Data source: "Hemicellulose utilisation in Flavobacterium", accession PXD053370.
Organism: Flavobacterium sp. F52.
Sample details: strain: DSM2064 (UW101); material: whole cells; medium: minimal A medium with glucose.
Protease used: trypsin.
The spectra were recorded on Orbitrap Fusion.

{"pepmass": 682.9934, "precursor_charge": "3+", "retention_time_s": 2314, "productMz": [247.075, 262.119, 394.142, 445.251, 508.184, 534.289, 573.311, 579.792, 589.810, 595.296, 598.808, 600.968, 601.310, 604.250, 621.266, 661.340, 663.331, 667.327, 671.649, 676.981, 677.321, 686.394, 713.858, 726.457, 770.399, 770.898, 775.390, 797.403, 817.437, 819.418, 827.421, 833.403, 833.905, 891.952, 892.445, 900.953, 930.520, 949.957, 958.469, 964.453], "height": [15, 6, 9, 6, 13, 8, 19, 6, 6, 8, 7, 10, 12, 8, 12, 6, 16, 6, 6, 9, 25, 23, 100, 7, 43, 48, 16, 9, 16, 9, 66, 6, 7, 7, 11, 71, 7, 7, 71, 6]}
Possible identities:
#1 MDFNLTEEHLMIQQAAR (prob. 0.99)
Theoretical neutral mass: 2045.9663 Da
Precursor mass error: -3.9 ppm
Share of listed intensity explained: 86%
Cleavages seen: 13 of 16
Peak annotations:
y4: 445.25
y5: 573.31
y6: 686.39
y7: 817.44
y8: 930.52
y9++: 534.29
y10++: 598.81
y11++: 663.33
y12++: 713.86
y13++: 770.40
y14++: 827.42
y15++: 900.95
y15+++: 600.97
y16++: 958.47
b2: 247.08
b3: 394.14
b4: 508.18
b5: 621.27
y10-H2O++: 589.81
y15-H2O++: 891.95
y15-NH3++: 892.45
y16-NH3++: 949.96
b5-NH3: 604.25
precursor-H2O+++: 676.98
precursor-NH3+++: 677.32
internal-FN: 262.12
y13++ isotope: 770.90